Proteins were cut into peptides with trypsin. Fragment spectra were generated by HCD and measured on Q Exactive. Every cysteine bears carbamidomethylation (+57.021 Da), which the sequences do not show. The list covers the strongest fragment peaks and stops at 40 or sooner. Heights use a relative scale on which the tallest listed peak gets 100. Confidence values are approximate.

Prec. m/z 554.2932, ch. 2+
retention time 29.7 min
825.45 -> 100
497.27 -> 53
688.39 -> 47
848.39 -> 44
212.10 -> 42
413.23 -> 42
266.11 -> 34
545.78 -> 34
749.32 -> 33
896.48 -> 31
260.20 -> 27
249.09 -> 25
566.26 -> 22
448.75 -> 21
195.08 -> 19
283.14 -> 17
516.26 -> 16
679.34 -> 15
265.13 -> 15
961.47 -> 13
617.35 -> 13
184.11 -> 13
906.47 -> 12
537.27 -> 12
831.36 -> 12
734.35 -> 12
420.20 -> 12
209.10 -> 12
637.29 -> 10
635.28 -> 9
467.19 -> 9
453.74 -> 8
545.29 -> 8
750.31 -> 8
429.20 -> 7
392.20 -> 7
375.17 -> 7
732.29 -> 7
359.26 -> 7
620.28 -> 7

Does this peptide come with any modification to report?
No modifications to list.

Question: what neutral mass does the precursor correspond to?
The neutral mass is 1106.572 Da, from (m/z − 1.00728) × 2.

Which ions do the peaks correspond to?
y2 at 260.20 | y3 at 359.26 | y5 at 617.35 | y6 at 688.39 | y7 at 825.45 | y7++ at 413.23 | y8 at 896.48 | y8++ at 448.75 | y9++ at 497.27 | b2 at 212.10 | b3 at 283.14 | b4 at 420.20 | b6 at 620.28 | b7 at 749.32 | b8 at 848.39 | b9 at 961.47 | b2-NH3 at 195.08 | b3-H2O at 265.13 | b3-NH3 at 266.11 | b7-NH3 at 732.29 | b8-NH3 at 831.36 | a2 at 184.11 | a4 at 392.20 | parent-H2O++ at 545.29 | parent-NH3++ at 545.78 | AH internal at 209.10 | AEEV internal at 429.20 | HAEE internal at 467.19 | PAHAEE internal at 635.28

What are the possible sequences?
  NPAHAEEVIK: high, 99%

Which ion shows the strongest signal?
Ion y7 is the peak at m/z 825.45: the last 7 residues (HAEEVIK), charge 1+.

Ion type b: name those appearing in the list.
b2, b3, b4, b6, b7, b8 and b9.